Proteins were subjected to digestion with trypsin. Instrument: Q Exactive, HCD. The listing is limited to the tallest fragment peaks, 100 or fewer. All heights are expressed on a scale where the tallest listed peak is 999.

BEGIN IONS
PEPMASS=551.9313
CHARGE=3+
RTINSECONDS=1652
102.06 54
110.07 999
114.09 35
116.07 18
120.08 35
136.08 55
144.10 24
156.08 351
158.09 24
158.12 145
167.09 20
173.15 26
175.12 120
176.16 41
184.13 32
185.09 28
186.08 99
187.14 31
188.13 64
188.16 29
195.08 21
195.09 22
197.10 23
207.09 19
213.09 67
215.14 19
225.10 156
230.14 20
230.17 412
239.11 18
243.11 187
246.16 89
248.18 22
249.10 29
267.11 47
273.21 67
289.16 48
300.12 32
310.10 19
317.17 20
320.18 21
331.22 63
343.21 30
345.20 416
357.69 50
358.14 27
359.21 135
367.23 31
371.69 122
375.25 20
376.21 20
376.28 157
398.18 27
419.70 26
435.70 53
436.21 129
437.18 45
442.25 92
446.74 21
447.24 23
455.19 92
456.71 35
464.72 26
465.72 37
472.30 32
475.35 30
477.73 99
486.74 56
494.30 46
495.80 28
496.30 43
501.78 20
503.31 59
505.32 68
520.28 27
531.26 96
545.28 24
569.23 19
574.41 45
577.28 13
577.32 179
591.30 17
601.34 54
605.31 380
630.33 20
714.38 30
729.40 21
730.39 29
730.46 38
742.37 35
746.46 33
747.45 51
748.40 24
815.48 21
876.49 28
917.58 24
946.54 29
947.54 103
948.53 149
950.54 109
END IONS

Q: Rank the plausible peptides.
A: (tmt)-DPYHETLNPDSH
Conf.: confident

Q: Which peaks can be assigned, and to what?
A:
| m/z | ion |
|---|---|
| 156.08 | y(1) |
| 243.11 | y(2) |
| 358.14 | y(3) |
| 455.19 | y(4) |
| 569.23 | y(5) |
| 456.71 | y(8)++ |
| 345.20 | b(1) |
| 442.25 | b(2) |
| 605.31 | b(3) |
| 742.37 | b(4) |
| 371.69 | b(4)++ |
| 436.21 | b(5)++ |
| 486.74 | b(6)++ |
| 225.10 | y(2)-H2O |
| 437.18 | y(4)-H2O |
| 477.73 | b(6)-H2O++ |
| 591.30 | b(8)-H2O++ |
| 577.32 | a(3) |
| 714.38 | a(4) |
| 185.09 | internal PD-CO |
| 187.14 | internal TL-CO |
| 213.09 | internal PD |
| 215.14 | internal TL |
| 239.11 | internal HE-CO |
| 249.10 | internal HE-H2O |
| 267.11 | internal HE |
| 300.12 | internal PDS |
| 398.18 | internal PYH |
| 102.06 | imm E |
| 110.07 | imm H |
| 136.08 | imm Y |
| 230.17 | whole tag |

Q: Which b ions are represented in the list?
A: b1, b2, b3, b4, b5 and b6.

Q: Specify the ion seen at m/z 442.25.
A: m/z 442.25 = b(2); the first 2 residues (DP), charge 1+.